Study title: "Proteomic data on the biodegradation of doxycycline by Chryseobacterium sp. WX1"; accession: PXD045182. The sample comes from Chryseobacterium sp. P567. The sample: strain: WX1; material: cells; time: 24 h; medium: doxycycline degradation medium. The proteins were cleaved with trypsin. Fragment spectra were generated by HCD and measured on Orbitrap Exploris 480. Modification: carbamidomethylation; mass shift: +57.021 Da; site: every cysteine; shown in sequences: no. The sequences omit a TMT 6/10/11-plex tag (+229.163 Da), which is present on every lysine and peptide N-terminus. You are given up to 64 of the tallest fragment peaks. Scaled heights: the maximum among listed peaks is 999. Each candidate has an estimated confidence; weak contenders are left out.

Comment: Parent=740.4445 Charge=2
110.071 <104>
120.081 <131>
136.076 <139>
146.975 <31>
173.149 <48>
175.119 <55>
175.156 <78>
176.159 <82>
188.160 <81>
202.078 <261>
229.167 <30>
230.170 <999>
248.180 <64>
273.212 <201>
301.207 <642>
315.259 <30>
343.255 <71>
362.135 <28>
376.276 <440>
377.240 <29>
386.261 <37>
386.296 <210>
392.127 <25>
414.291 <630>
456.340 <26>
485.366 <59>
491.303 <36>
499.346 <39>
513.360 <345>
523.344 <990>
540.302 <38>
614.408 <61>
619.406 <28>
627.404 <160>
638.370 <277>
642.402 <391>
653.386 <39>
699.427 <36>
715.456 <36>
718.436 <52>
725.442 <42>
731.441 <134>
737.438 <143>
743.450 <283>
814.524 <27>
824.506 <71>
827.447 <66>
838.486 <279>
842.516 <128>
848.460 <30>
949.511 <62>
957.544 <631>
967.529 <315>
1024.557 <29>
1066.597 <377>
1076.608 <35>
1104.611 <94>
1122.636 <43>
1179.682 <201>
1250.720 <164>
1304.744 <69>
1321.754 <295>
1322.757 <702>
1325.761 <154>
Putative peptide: AIVETVDFK
Assignment confidence: 99%
Alternative assignments: none in contention
PTMs: only the fixed ones
Formula: C63[13C]8H116N12[15N]2O19
Calculated mass: 1478.8750 Da
Matched intensity: 72%
Bonds covered: 8 of 8
Stretches of unproven order: none
Ion assignments: imm(F) at 120.081, tag ion at 230.170, a1 at 273.212, b1 at 301.207, y1 at 376.276, a2 at 386.296, b2 at 414.291, a3 at 485.366, b3 at 513.360, y2 at 523.344, a4 at 614.408, y3 at 638.370, b4 at 642.402, a5 at 715.456, b5-H2O at 725.442, parent-H2O 2+ at 731.441, y4 at 737.438, b5 at 743.450, a6 at 814.524, b6-H2O at 824.506, y5 at 838.486, b6 at 842.516, y6-H2O at 949.511, b7 at 957.544, y6 at 967.529, y7 at 1066.597, b8 at 1104.611, y8 at 1179.682